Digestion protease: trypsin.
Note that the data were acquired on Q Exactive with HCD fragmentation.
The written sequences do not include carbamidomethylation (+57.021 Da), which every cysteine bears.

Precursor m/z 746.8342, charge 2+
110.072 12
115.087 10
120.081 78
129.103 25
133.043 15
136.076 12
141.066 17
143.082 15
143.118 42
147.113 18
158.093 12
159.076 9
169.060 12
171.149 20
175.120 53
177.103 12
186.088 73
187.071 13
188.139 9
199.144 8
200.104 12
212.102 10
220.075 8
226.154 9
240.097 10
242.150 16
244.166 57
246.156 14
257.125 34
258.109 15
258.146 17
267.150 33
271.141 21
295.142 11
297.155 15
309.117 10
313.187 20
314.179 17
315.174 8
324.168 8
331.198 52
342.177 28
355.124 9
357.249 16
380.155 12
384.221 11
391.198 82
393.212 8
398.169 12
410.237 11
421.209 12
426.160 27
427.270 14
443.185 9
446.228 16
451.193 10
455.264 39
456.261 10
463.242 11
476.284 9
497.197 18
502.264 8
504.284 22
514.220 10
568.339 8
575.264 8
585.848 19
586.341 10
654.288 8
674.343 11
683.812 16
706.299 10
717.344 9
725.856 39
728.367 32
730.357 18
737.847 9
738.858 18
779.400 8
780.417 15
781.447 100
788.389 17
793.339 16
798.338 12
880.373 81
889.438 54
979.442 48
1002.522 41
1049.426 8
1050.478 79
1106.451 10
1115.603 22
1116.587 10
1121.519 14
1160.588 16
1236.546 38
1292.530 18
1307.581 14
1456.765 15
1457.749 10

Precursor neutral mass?
1491.654 Da = 2 × (m/z − 1.00728).

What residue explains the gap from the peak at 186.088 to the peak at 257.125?
The difference is 71.037, which corresponds to alanine (A), residue mass 71.037.

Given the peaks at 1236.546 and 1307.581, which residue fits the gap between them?
It works out to 71.035, which fits alanine (A) (residue mass 71.037).

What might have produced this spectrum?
{"ANAN(deam)AAVSSMEDPSK": "95%"}

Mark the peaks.
147.113 y1 +K, 331.198 y3 +PS, 446.228 y4 +D, 575.264 y5 +E, 793.339 y7 +SM, 880.373 y8 +S, 979.442 y9 +V, 1050.478 y10 +A, 1121.519 y11 +A, 1236.546 y12 +N(deam), 1307.581 y13 +A, 654.288 y13^2+, 186.088 b2 +AN, 257.125 b3 +A, 443.185 b5 +N(deam)A, 129.103 y1-18, 313.187 y3-18, 169.060 b2-17, 240.097 b3-17, 355.124 b4-17, 426.160 b5-17, 497.197 b6-17, 158.093 a2, 242.150 int. AAV, 258.109 int. AN(deam)A, 258.146 int. AVS

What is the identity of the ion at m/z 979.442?
The annotation at m/z 979.442 is y9, which stands for the last 9 residues (VSSMEDPSK), charge 1+.